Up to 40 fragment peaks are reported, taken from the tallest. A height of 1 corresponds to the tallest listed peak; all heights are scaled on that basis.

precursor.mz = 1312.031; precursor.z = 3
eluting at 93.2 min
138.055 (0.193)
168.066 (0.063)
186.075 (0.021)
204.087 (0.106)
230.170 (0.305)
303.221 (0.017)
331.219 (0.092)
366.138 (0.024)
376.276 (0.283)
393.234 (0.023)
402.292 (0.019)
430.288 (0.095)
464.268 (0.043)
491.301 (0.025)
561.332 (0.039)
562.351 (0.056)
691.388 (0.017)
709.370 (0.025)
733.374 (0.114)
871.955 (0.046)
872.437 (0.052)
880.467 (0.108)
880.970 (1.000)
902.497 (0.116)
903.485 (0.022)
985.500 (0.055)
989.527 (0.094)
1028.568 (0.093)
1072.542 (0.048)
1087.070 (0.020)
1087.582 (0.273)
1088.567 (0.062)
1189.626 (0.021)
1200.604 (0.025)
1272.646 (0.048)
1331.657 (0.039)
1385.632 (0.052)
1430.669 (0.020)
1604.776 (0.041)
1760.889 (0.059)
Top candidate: [TMT6plex]-RAK[TMT6plex]DENGAIC[Carbamidomethyl]TTEIRPFEPGSSRPSEVN[Deamidated]K[TMT6plex] (prob. 60%); something unlisted (prob. 40%)
Labelled peaks: whole tag (230.170) | y1 (376.276) | y2 (491.301) | y14-H2O++ (871.955) | y14-NH3++ (872.437) | y14++ (880.970) | y6 (903.485) | b15++ (1087.582) | y14 (1760.889)

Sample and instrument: The sample under study is from Felis catus. Experimental condition: material: serum. The digestion used trypsin. The data come from Q Exactive.